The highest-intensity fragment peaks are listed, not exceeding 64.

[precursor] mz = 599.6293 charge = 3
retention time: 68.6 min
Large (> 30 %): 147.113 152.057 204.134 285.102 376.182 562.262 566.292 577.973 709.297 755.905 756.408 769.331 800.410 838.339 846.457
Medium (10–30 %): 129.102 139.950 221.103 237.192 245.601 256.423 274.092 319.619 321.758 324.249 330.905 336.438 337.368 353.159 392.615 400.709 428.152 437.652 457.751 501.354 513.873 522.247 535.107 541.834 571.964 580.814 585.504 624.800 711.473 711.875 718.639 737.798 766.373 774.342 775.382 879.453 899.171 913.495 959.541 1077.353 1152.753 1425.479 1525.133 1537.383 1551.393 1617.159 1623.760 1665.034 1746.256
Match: KVLTSTSEIEM(+15.99)WGDGK 0.90
PTMs: oxidation on M11 | Precursor error: -0.1 ppm | Explained intensity: 26% | Bonds covered: 7 of 15 | From protein: NAD-dependent epimerase/dehydratase domain-containing protein (CHLRE_01g019250v5, A8HPS2) | Location: 229-244 | Species: Chlamydomonas reinhardtii | Stretches of unproven order: K1-E8, G13-D14
Peaks accounted for:
  147.11 y1 +K
  204.13 y2 +G
  376.18 y4 +GD
  562.26 y5 +W
  709.30 y6 +M(+15.99)
  838.34 y7 +E
  846.46 b8
  959.54 b9 +I
  129.10 y1-H2O
  774.34 y7-CH4SO

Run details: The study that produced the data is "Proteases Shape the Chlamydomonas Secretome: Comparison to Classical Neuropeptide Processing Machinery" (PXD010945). Organism(s): Chlamydomonas reinhardtii. The protease used was trypsin. The experiment used Orbitrap Fusion as its mass spectrometer.